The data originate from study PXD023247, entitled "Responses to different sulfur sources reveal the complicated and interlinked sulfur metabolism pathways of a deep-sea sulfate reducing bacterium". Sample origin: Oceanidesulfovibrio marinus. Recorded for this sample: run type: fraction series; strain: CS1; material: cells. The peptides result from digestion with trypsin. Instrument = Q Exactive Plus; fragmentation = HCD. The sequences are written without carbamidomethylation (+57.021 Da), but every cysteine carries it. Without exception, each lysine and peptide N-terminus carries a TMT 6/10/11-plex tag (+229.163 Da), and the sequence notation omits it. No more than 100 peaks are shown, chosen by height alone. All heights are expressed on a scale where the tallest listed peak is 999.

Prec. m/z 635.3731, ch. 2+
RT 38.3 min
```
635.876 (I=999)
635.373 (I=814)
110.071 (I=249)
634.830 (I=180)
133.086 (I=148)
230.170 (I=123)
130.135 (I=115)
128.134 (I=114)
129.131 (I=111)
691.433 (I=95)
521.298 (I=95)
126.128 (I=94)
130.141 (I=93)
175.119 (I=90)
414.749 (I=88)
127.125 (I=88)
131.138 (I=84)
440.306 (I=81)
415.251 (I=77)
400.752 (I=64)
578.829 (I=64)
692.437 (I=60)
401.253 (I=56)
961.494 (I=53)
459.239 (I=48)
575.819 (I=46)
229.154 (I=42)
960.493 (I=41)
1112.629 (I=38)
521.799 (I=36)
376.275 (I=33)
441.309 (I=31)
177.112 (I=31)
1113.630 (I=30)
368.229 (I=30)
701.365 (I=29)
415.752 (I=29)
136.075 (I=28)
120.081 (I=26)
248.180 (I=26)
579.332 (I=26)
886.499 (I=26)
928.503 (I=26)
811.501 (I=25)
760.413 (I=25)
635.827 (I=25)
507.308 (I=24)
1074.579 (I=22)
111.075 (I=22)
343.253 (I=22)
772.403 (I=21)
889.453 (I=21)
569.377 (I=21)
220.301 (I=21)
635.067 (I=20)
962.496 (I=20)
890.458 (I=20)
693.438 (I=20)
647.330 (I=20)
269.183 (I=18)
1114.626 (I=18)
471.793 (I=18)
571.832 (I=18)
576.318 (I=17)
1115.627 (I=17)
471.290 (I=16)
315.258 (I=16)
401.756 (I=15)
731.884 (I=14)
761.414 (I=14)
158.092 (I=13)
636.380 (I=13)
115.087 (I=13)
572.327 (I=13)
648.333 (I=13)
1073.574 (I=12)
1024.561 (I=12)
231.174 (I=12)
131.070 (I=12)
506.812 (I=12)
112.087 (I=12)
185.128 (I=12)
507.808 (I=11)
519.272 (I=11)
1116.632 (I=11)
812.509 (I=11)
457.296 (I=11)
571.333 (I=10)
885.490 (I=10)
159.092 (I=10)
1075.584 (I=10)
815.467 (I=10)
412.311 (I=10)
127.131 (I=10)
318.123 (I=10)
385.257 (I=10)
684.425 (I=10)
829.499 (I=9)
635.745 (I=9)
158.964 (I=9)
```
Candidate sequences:
  GGDLEALRPL, low
Assignments: 229.154 [y2], 385.257 [y3], 569.377 [y5], 811.501 [y7], 459.239 [b3], 701.365 [b5], 772.403 [b6], 885.490 [b7], 521.298 [b8++], 368.229 [y3-NH3], 1024.561 [b8-NH3], 635.373 [parent++], 112.087 [immonium R-NH3], 230.170 [cleaved tag], 126.128 [reporter], 127.125 [reporter], 127.131 [reporter], 128.134 [reporter], 129.131 [reporter], 130.135 [reporter], 130.141 [reporter], 131.138 [reporter], 231.174 [cleaved tag isotope], 521.799 [b8++ isotope], 635.876 [parent++ isotope], 636.380 [parent++ 2nd isotope], 812.509 [y7 isotope]